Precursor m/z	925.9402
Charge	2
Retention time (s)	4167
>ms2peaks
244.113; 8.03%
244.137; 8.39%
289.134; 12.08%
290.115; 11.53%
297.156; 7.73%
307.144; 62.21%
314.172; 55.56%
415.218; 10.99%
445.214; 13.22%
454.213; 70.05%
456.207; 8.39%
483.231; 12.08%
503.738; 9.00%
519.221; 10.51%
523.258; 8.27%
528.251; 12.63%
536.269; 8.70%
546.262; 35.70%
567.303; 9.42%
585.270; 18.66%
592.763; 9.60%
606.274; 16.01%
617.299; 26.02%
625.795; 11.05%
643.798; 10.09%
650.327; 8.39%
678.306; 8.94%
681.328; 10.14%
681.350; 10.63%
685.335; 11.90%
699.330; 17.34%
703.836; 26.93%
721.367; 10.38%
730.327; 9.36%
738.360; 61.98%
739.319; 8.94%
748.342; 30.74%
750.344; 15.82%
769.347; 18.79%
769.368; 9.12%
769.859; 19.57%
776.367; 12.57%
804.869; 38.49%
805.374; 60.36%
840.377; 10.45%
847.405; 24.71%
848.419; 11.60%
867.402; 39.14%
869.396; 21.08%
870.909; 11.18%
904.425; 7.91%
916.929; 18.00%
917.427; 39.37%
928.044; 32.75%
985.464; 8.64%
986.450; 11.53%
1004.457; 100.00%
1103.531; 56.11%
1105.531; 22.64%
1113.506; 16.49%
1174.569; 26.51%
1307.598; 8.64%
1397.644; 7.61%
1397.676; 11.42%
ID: LEAMTMAVHEGNIFC[Carbamidomethyl]K
Match confidence: 0.99
PTMs: carbamidomethylation on C15
Precursor error: +7.2 ppm
Backbone bonds with an ion: 14 of 15
Observed mass: 1849.866 Da
Residues whose order the peaks leave open: C15-K16
Matched peaks: y2 307.144, y3 454.213, y4 567.303, y5 681.328, y6 738.360, y7 867.402, y8 1004.457, y9 1103.531, y10 1174.569, y12²⁺ 703.836, y13²⁺ 769.347, y14²⁺ 804.869, y15²⁺ 869.396, b3 314.172, b4 445.214, b5 546.262, b7 748.342, b8 847.405, b10 1113.506, b13 1397.644, b13²⁺ 699.330, y2-H2O 289.134, y2-NH3 290.115, y8-H2O 986.450, b5-H2O 528.251, b7-H2O 730.327, p-H2O²⁺ 916.929, p-NH3²⁺ 917.427, y14²⁺ 13C 805.374

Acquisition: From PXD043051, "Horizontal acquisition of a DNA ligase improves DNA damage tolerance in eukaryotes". The sample was taken from Adineta vaga. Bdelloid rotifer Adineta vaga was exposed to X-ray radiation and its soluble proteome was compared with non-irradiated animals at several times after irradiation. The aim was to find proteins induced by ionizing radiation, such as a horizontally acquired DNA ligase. Sample conditions: material: whole animal soluble protein extract. Digestion was done with trypsin. The experiment used timsTOF Pro as its mass spectrometer.